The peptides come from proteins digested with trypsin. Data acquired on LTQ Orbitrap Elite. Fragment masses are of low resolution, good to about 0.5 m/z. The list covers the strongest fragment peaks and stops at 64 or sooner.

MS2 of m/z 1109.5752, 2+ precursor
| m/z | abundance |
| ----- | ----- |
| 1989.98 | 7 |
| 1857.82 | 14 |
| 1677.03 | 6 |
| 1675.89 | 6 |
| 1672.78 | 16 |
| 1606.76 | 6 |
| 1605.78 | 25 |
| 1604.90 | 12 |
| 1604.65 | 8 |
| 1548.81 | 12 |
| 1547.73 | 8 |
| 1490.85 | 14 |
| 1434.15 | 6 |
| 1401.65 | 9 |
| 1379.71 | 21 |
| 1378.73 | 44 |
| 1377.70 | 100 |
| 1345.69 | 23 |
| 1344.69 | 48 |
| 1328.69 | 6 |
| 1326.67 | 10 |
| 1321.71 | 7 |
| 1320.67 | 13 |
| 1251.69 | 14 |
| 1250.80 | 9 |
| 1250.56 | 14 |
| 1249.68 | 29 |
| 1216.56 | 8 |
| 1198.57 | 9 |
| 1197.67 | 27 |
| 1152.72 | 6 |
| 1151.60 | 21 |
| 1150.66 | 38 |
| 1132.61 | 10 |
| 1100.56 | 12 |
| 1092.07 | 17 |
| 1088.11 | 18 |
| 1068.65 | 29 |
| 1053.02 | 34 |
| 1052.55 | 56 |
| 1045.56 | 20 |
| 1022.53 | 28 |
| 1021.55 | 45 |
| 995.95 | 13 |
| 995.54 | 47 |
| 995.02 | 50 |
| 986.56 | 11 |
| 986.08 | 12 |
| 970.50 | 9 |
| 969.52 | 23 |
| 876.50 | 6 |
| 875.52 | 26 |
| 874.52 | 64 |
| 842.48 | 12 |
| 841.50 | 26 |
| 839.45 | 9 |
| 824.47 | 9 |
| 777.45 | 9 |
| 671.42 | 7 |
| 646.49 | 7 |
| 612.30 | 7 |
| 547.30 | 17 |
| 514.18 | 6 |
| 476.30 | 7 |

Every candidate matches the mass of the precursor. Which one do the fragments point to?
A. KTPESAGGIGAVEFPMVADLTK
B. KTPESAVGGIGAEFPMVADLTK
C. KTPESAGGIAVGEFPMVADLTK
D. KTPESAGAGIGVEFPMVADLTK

KTPESAGGIGAVEFPMVADLTK, labeled A. How many b and y ions match? 24 for A, 16 for B, 21 for C and 20 for D.

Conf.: confident, 99%
Labelled peaks: 476.30 y4; 547.30 y5; 646.49 y6; 671.42 b7; 777.45 y7; 824.47 b9-17; 841.50 b9; 842.48 b9 iso1; 874.52 y8; 875.52 y8 iso1; 969.52 b11; 970.50 b11 iso1; 986.08 b20^2+ or y20-18^2+; 995.02 y20^2+; 1021.55 y9; 1022.53 y9 iso1; 1045.56 y21^2+; 1068.65 b12; 1100.56 parent-18^2+; 1132.61 y10-18; 1150.66 y10; 1151.60 y10 iso1; 1197.67 b13; 1198.57 b13 iso1; 1249.68 y11; 1250.56 y11 iso1; 1320.67 y12; 1321.71 y12 iso1; 1326.67 b14-18; 1344.69 b14; 1345.69 b14 iso1; 1377.70 y13; 1378.73 y13 iso1; 1490.85 y14; 1547.73 y15; 1604.90 y16; 1675.89 y17; 1677.03 y17 iso1; 1857.82 b19